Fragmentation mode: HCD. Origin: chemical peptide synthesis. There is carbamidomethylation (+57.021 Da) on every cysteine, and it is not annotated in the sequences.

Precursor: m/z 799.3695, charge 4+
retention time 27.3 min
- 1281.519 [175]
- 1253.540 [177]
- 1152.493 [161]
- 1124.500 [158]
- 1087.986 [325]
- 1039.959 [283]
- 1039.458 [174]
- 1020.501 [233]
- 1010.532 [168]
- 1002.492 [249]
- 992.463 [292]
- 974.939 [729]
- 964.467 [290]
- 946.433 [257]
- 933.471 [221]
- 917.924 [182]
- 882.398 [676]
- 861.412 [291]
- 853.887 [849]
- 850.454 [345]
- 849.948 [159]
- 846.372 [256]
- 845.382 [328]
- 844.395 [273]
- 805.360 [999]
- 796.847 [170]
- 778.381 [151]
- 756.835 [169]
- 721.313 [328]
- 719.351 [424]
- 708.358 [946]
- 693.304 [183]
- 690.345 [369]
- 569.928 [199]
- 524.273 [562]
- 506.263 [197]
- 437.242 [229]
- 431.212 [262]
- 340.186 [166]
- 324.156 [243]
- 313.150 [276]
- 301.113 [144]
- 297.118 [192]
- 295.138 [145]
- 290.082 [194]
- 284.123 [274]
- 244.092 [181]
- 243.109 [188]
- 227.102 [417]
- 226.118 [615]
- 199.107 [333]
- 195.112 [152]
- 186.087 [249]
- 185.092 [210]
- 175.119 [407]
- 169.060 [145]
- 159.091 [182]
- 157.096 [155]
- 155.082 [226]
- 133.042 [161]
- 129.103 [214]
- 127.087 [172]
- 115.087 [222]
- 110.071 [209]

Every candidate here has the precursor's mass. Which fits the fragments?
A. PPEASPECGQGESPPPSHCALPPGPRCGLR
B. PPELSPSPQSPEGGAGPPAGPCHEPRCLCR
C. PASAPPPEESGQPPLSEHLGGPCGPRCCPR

The answer is PPELSPSPQSPEGGAGPPAGPCHEPRCLCR, option B. The b and y ion matches total 3 for A, 21 for B and 3 for C.

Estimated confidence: firm
Interpreted peaks:
110.071 imm H
127.087 GP-CO internal
133.042 imm C(cam)
155.082 GP internal
157.096 SP-CO internal
175.119 y1
185.092 SP internal
186.087 GGA internal
195.112 b2
199.107 PE-CO internal
226.118 PQ internal
227.102 PE internal
243.109 GGAG internal
244.092 EGG internal
284.123 PEG internal
295.138 SPQ-H2O internal
313.150 SPQ internal
324.156 b3
340.186 PEL internal
431.212 y6(2+)
437.242 b4
506.263 b5-H2O
524.273 b5
690.345 b7-H2O
693.304 y19(3+)
708.358 b7
721.313 y11(2+)
756.835 y12(2+)
796.847 y13-NH3(2+)
805.360 y13(2+)
844.395 y6-NH3
845.382 y14-NH3(2+)
853.887 y14(2+)
861.412 y6
882.398 y15(2+)
917.924 y16(2+)
933.471 b9
946.433 y17(2+)
974.939 y18(2+)
1002.492 b10-H2O
1020.501 b10
1039.458 y19(2+)
1039.959 y19(2+) isotope
1087.986 y20(2+)